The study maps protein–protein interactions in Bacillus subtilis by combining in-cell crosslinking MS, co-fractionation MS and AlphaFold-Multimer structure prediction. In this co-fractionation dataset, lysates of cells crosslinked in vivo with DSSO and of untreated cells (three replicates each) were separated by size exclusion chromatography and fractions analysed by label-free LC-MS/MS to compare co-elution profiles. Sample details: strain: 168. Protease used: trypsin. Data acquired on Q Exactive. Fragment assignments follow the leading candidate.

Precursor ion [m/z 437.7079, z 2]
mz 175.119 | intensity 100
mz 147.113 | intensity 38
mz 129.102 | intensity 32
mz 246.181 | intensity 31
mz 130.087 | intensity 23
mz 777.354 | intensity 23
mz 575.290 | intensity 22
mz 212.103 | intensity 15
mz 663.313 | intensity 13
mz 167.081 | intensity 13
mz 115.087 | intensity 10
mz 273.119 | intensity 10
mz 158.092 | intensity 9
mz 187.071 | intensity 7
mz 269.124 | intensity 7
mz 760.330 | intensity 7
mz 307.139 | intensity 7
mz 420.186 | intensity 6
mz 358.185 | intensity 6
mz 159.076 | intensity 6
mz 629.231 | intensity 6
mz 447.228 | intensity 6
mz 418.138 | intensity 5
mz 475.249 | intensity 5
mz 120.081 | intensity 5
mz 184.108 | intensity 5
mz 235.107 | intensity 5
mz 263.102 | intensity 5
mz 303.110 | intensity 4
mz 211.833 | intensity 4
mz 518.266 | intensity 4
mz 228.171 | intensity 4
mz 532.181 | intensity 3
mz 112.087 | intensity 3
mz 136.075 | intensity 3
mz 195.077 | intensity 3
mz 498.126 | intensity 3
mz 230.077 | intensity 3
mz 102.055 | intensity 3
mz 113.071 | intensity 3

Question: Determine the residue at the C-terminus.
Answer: It is lysine (K).

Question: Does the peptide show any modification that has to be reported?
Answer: No reportable modification.

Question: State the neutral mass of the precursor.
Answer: That works out to 873.401 Da: (m/z − 1.00728) × 2.

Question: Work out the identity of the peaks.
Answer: y1 147.11, y2 246.18, y4 475.25, y6 663.31, y7 777.35, b2 212.10, b3 269.12, b6 629.23, y1-H2O 129.10, y1-NH3 130.09, y2-H2O 228.17, y7-NH3 760.33, b2-NH3 195.08, a2 184.11, int(NGM) 303.11, int(GMND) 418.14

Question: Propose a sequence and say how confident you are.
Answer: PNGMNDVK (99%)

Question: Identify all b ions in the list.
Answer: b2, b3 and b6.

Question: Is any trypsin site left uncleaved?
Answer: No missed sites.

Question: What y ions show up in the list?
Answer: y1, y2, y4, y6 and y7.